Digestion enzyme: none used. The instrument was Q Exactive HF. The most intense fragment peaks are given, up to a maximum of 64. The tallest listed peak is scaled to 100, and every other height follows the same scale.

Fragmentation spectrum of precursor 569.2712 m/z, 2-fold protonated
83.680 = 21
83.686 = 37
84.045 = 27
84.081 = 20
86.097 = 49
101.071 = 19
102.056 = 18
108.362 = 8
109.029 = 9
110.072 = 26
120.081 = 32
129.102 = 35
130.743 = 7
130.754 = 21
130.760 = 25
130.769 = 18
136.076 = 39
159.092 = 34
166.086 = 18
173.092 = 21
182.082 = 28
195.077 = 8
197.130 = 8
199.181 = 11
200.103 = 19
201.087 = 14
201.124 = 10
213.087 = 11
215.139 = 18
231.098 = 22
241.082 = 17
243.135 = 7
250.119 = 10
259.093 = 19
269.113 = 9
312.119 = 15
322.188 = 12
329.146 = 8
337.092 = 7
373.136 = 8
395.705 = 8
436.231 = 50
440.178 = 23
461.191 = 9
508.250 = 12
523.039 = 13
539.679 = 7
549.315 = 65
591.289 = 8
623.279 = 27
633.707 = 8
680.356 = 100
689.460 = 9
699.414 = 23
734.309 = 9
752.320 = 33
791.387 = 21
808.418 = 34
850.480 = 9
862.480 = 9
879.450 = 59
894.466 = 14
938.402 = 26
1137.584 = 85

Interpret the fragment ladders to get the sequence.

For the precursor at m/z 569.2712 in charge state 2+, the neutral mass is 1136.528 Da.

The y series goes from the C-terminus, and its starting value is water plus a proton (19.018):
y1 166.086: +147.068 = F
y2 322.188: +156.102 = R
y3 436.231: +114.043 = N
y4 549.315: +113.084 = L/I
y5 680.356: +131.041 = M
y6 808.418: +128.062 = Q
y7 879.450: +71.032 = A
Remaining mass between the last y ion and MH+: 258.09 = maybe E + E

These steps get as far as [258.09 Da]AQMLNRF, leaving the gaps open. Each L may be isoleucine.

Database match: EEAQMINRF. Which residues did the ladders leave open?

EE accounts for the 258.09 gap (calc. 258.085).
Its calculated mass is 1136.528 Da, and the precursor gives 1136.528.

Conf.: 99%
Ion assignments: Imm-E-H2O at 84.045; Imm-L/I at 86.097; Imm-Q at 101.071; a1 at 102.056; Imm-F at 120.081; y1 at 166.086; a2 at 231.098; b2-H2O at 241.082; b2 at 259.093; b3-H2O at 312.119; y2 at 322.188; int. EAQ at 329.146; y3 at 436.231; b4-H2O at 440.178; y4 at 549.315; y5 at 680.356; y6-NH3 at 791.387; y6 at 808.418; y7 at 879.450